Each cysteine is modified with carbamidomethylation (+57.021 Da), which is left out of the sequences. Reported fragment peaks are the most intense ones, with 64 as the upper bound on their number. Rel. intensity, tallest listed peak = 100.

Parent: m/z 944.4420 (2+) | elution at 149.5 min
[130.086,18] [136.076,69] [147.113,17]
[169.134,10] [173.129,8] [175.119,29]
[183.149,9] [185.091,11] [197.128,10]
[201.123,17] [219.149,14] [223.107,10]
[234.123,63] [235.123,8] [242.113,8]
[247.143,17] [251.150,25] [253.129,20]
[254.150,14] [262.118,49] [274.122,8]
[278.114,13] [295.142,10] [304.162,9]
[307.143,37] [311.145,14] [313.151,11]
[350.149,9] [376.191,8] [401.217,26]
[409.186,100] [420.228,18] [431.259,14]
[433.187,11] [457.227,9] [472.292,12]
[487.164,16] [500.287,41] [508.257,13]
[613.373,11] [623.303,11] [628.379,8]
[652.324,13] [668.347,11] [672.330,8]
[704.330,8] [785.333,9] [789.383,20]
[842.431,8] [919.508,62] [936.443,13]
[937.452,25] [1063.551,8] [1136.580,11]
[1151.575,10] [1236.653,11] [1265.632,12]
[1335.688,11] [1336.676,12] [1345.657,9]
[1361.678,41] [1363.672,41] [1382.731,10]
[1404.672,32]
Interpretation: FSYEPNTLFHFCLGR, 90%
Modified residues: only the fixed ones | Chemical formula: C88H122N22O23S | Precursor mass error: -4.2 ppm | Backbone bonds with an ion: 5 of 14 | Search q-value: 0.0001 | Neutral mass: 1886.869 Da | Residues the ladder does not order: F1-E4, P5-L8, F11-G14
Ions assigned:
136.076,Y immonium
175.119,y1
652.324,y5
789.383,y6
936.443,y7
1361.678,y11

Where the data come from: Biological source: Schistosoma mansoni. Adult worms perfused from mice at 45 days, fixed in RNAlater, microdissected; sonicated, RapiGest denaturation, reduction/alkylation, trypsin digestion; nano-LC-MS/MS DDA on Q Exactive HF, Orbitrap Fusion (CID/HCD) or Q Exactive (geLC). Sample details: material: male posterior third (back end); time: adult, 45 days after mouse infection; sex: male. Peptides were generated by digestion with trypsin.